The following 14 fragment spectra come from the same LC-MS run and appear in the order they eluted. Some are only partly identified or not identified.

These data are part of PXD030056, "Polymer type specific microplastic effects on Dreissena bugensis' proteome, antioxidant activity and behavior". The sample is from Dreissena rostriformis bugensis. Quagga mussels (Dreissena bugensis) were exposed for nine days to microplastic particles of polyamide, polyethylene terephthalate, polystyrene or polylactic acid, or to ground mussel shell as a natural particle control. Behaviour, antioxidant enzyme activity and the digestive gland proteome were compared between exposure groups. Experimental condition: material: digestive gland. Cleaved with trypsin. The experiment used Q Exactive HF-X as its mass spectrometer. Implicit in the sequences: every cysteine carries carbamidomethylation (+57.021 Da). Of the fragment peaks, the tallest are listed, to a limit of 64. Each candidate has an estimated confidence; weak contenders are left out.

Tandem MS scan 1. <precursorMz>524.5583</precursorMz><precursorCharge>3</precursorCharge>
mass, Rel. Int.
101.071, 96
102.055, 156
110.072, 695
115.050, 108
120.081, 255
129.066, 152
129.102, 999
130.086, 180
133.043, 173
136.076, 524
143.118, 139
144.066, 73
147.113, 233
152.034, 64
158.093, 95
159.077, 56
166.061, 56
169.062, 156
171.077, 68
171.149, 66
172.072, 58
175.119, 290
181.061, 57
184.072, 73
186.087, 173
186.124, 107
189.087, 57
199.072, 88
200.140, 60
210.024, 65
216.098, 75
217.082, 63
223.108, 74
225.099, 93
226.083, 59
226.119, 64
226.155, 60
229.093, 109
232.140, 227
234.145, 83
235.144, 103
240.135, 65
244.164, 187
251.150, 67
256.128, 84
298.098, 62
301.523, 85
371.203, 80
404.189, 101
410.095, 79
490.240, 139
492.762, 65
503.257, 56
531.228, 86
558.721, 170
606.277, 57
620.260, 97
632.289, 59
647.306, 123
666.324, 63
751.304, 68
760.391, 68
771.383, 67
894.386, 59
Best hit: none found

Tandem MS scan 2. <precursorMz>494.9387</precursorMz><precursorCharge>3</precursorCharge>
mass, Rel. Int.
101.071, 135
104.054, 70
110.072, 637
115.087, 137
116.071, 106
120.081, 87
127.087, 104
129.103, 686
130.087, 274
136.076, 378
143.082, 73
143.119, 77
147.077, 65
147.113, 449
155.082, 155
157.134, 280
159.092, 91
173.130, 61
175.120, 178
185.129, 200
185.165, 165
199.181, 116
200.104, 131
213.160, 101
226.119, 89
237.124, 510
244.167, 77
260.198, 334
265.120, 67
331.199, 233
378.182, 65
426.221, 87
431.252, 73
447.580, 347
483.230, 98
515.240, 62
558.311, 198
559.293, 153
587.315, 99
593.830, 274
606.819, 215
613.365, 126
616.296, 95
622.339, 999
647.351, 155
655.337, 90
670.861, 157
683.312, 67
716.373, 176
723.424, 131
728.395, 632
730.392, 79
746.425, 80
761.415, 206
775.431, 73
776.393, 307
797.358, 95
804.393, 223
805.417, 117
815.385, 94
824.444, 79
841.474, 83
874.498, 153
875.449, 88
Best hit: none found

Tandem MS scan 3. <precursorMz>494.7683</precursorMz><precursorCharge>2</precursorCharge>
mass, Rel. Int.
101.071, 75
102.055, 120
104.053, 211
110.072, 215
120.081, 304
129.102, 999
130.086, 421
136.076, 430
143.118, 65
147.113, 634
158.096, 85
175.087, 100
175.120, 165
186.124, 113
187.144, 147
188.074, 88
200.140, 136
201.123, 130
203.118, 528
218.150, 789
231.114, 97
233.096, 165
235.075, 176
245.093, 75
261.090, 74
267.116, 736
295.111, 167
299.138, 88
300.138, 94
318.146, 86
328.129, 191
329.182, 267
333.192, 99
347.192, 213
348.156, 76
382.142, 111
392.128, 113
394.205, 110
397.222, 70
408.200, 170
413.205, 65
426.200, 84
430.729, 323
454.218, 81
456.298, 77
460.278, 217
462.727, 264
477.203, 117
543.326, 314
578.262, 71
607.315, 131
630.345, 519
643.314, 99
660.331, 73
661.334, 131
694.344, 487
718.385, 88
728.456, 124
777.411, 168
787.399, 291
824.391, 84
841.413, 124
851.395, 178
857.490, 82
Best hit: none found
Some peaks fit a peptide that may have been co-isolated: M(+15.99)FSM(+15.99)IEAK, charge 2, m/z 494.73; its peaks: 147.11 y1 | 218.15 y2 | 295.11 b2 | 347.19 y3 | 382.14 b3 | 460.28 y4 | 607.32 y5 | 694.34 y6 | 841.41 y7

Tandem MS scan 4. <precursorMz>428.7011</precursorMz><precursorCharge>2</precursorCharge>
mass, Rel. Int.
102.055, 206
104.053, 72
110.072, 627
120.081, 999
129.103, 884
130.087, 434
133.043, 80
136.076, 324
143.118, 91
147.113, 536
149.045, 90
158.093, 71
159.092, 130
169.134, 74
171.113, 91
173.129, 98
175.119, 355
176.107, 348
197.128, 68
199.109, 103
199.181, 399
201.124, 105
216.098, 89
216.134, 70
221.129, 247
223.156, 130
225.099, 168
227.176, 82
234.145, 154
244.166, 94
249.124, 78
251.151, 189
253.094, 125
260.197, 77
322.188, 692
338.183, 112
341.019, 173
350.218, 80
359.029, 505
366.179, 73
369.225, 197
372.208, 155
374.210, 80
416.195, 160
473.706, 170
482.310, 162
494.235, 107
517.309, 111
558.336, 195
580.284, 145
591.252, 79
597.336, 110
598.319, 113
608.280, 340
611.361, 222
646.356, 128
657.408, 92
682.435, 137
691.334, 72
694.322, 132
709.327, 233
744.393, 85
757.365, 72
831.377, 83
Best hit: FTNGDFR (more likely than not)
Identified fragments: 120.08 imm(F) | 158.09 y1-NH3 | 175.12 y1 | 221.13 a2 | 249.12 b2 | 322.19 y2 | 494.24 y4 | 591.25 y5-NH3 | 608.28 y5 | 709.33 y6

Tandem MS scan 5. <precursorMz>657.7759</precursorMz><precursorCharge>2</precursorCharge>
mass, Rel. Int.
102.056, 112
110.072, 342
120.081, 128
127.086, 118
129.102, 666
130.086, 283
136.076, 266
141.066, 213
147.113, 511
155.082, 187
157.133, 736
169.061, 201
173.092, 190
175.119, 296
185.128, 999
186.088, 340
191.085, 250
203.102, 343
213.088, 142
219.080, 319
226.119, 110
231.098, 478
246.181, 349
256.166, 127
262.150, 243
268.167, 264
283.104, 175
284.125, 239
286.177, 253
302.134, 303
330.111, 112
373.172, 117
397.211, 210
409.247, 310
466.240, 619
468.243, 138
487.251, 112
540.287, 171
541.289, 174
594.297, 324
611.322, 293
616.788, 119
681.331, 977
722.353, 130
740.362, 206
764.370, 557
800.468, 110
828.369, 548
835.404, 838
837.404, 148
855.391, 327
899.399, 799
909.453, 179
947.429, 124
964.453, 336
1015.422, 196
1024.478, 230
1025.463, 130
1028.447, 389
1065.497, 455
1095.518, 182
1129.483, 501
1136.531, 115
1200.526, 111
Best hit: no confident match
Some peaks fit a peptide that may have been co-isolated: LATEAM(+15.99)SQGFSR, charge 2, m/z 657.31; its peaks: 175.12 y1 | 185.13 b2 | 262.15 y2 | 286.18 b3 | 466.24 y4 | 594.30 y5 | 681.33 y6 | 828.37 y7 | 899.40 y8 | 1028.45 y9 | 1200.53 y11

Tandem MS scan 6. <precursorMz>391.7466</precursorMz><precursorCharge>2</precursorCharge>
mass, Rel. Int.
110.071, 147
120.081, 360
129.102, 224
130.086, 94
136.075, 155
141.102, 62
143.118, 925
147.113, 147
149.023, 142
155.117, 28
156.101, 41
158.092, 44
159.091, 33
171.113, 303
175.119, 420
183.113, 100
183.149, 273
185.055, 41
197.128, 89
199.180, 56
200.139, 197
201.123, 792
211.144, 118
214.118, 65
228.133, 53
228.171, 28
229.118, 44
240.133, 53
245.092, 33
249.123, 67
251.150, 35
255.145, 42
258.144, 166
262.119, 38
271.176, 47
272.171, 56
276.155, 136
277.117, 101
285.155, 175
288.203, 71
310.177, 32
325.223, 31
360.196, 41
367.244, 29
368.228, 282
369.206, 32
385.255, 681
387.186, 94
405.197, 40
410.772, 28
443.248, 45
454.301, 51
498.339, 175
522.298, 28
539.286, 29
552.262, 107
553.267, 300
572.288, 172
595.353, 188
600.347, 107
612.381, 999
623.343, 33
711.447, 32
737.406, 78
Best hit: AVNLPLR (almost certain)
Elemental formula: C35H63N11O9 | Bond coverage: 6 of 6
Identified fragments: 143.12 a2 | 158.09 y1-NH3 | 171.11 b2 | 175.12 y1 | 183.15 internal LP-CO | 200.14 internal NL-CO | 211.14 internal LP | 214.12 internal VN | 228.13 internal NL | 271.18 y2-NH3 | 285.16 b3 | 288.20 y2 | 367.24 y3-H2O | 368.23 y3-NH3 | 385.26 y3 | 498.34 y4 | 595.35 y5-NH3 | 612.38 y5 | 711.45 y6

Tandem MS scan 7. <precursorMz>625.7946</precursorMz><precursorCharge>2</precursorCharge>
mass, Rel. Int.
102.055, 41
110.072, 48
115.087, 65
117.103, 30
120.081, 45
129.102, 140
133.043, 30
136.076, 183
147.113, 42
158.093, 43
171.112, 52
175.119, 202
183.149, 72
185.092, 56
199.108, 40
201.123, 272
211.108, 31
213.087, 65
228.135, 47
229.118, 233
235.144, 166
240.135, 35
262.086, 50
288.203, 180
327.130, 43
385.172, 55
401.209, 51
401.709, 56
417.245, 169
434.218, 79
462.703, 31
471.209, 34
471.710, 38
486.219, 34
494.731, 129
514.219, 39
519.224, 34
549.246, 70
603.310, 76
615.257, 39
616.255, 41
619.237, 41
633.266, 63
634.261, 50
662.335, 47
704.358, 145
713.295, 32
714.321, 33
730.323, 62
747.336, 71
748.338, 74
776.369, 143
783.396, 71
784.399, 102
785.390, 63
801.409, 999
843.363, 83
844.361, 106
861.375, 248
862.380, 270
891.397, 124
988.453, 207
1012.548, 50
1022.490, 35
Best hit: VYPDNLDCVR (almost certain)
Elemental formula: C53H83N15O18S | Bond coverage: 7 of 9
Identified fragments: 133.04 imm(C(cam)) | 136.08 imm(Y) | 158.09 y1-NH3 | 175.12 y1 | 235.14 a2 | 327.13 internal PDN | 434.22 y3 | 486.22 y8-NH3++ | 494.73 y8++ | 549.25 y4 | 662.34 y5 | 776.37 y6 | 891.40 y7 | 988.45 y8

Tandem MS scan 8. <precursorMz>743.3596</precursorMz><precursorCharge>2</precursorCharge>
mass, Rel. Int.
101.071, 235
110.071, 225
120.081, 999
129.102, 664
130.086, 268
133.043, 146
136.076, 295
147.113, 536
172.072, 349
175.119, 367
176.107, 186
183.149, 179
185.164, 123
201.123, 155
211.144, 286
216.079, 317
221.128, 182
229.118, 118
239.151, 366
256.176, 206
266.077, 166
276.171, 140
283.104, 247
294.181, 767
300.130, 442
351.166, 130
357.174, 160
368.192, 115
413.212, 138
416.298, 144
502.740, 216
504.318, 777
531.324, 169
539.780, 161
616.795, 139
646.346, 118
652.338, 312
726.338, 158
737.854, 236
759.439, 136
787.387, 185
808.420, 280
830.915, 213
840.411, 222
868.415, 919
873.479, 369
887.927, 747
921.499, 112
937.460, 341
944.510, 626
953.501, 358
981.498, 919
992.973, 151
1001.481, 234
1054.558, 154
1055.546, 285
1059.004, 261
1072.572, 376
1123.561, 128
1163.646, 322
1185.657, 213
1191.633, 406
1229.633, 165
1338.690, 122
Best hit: FTNSDLGDNYIVK (more likely than not)
Identified fragments: 120.08 imm(F) | 129.10 y1-H2O | 130.09 y1-NH3 | 136.08 imm(Y) | 147.11 y1 | 221.13 a2 | 504.32 y4-H2O | 808.42 y7 | 921.50 y8 | 1123.56 y10

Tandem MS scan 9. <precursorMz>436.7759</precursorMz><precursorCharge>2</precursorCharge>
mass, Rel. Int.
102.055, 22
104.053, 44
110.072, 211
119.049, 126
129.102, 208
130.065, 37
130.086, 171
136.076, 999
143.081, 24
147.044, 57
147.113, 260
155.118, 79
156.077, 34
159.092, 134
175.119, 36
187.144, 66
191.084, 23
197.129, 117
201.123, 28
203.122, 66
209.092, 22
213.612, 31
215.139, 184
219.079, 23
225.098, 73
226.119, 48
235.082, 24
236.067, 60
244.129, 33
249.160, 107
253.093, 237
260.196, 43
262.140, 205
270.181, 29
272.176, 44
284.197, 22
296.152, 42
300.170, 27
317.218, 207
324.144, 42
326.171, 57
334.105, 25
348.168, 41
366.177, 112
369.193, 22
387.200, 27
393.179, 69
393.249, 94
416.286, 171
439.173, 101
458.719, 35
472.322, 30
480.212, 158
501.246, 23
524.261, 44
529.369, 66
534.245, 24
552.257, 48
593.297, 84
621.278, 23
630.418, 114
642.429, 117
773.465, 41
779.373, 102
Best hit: ELTLVGLK (highly likely)
Elemental formula: C40H73N9O12 | Bond coverage: 6 of 7
Identified fragments: 102.06 a1 | 129.10 y1-H2O | 130.09 y1-NH3 | 147.11 y1 | 215.14 a2 | 260.20 y2 | 270.18 internal LVG | 317.22 y3 | 326.17 b3-H2O | 416.29 y4 | 529.37 y5 | 630.42 y6

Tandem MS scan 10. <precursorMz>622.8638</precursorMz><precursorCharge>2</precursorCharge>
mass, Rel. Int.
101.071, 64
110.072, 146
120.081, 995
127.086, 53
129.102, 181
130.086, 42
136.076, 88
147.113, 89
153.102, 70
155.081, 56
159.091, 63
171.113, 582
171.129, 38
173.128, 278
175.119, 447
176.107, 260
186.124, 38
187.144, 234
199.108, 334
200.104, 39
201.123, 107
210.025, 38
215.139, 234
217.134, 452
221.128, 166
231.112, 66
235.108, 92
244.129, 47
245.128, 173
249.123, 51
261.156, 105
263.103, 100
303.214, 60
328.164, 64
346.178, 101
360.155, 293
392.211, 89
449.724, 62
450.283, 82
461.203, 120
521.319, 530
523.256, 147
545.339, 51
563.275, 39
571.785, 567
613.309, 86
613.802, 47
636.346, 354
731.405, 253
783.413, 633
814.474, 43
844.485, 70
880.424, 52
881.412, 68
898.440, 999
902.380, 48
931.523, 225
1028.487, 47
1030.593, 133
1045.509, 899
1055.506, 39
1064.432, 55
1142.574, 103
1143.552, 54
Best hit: TLVSIGEASVIR (highly likely)
Elemental formula: C54H97N15O18 | Bond coverage: 6 of 11
Identified fragments: 175.12 y1 | 187.14 a2 | 215.14 b2 | 545.34 y5 | 731.41 y7 | 844.49 y8 | 931.52 y9 | 1030.59 y10

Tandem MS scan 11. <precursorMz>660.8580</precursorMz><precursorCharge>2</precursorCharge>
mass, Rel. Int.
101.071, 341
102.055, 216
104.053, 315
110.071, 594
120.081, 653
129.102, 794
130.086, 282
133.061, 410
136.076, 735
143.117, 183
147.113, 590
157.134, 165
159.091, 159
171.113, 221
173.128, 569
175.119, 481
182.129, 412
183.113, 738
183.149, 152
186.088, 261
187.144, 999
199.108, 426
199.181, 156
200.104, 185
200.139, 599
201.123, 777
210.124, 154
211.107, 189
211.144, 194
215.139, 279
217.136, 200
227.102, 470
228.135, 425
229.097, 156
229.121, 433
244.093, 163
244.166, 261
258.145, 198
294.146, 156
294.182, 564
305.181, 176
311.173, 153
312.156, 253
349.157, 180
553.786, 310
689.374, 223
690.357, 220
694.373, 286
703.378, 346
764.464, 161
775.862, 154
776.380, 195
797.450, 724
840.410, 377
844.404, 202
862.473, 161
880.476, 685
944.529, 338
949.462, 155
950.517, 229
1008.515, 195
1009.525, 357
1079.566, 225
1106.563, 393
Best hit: TIPESVFLESAK (highly likely)
Elemental formula: C60H97N13O20 | Bond coverage: 6 of 11
Identified fragments: 102.06 imm(E) | 120.08 imm(F) | 129.10 y1-H2O | 130.09 y1-NH3 | 147.11 y1 | 187.14 a2 | 200.14 y2-H2O | 201.12 y2-NH3 | 215.14 b2 | 294.18 b3-H2O | 305.18 y3 | 553.79 y10++ | 694.37 y6 | 862.47 y8-H2O | 880.48 y8 | 1009.53 y9 | 1106.56 y10

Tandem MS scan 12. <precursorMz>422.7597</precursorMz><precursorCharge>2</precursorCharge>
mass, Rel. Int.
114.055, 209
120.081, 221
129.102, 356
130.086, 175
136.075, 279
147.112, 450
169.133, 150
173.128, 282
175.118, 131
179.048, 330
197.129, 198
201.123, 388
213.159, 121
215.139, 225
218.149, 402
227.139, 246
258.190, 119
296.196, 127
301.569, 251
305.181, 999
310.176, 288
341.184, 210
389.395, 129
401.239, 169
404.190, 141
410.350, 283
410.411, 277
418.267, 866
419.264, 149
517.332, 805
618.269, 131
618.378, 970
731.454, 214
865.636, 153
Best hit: (+42.01)-ALTVISAK (almost certain)
Elemental formula: C38H69N9O12 | Bond coverage: 7 of 7
Identified fragments: 114.06 b1 | 129.10 y1-H2O | 130.09 y1-NH3 | 147.11 y1 | 197.13 internal LT-H2O | 201.12 y2-NH3 | 213.16 internal VI | 215.14 internal LT | 218.15 y2 | 227.14 b2 | 305.18 y3 | 310.18 b3-H2O | 401.24 y4-NH3 | 418.27 y4 | 517.33 y5 | 618.38 y6

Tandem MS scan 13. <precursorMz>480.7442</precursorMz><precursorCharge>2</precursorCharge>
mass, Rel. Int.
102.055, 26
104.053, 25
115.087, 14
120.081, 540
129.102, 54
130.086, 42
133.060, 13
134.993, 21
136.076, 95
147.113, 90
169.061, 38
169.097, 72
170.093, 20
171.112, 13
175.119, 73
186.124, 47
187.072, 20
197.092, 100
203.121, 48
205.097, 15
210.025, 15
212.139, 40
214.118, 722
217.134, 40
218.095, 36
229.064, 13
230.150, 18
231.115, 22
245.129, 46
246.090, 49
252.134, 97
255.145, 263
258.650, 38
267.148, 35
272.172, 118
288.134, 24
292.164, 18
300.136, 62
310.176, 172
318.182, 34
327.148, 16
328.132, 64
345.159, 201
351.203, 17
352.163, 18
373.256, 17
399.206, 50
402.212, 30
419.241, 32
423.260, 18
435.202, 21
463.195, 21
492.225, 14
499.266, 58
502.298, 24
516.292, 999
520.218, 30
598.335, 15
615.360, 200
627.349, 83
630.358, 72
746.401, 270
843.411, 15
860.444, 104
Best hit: EGFFGLYK (highly likely)
Elemental formula: C48H65N9O12 | Bond coverage: 5 of 7
Identified fragments: 102.06 a1 | 120.08 imm(F) | 129.10 y1-H2O | 130.09 y1-NH3 | 136.08 imm(Y) | 147.11 y1 | 169.06 b2-H2O | 187.07 b2 | 292.16 y2-H2O | 310.18 y2 | 318.18 internal FGL | 352.16 internal GFF | 423.26 y3 | 463.20 b4-H2O | 520.22 b5-H2O | 627.35 y5

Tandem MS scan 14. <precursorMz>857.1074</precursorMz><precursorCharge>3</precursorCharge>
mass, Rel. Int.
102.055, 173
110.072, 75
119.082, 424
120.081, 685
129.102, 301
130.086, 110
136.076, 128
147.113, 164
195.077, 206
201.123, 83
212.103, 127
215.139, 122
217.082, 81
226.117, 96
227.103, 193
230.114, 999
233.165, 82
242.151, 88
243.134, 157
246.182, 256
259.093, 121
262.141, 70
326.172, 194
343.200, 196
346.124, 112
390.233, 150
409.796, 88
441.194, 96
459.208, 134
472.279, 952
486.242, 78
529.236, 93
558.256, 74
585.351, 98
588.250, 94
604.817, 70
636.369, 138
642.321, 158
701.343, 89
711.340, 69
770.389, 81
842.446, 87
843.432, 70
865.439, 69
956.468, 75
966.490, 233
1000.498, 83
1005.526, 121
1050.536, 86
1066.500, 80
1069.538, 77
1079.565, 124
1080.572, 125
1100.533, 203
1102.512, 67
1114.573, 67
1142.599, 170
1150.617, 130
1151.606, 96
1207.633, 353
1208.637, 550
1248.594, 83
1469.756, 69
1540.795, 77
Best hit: TQLESEEIVADLVHCFLIPEVK (highly likely)
Elemental formula: C115H185N27O37S | Bond coverage: 10 of 21
Identified fragments: 102.06 imm(E) | 110.07 imm(H) | 120.08 imm(F) | 129.10 y1-H2O | 130.09 y1-NH3 | 147.11 y1 | 212.10 b2-H2O | 215.14 internal LE-CO | 217.08 internal ES | 227.10 internal PE | 230.11 b2 | 242.15 internal QL | 243.13 internal LE | 246.18 y2 | 259.09 internal EE | 326.17 b3-NH3 | 343.20 b3 | 346.12 internal ESE | 459.21 internal LESE | 472.28 y4 | 585.35 y5 | 1005.53 y8 | 1100.53 b10 | 1142.60 y9 | 1469.76 y12 | 1540.80 y13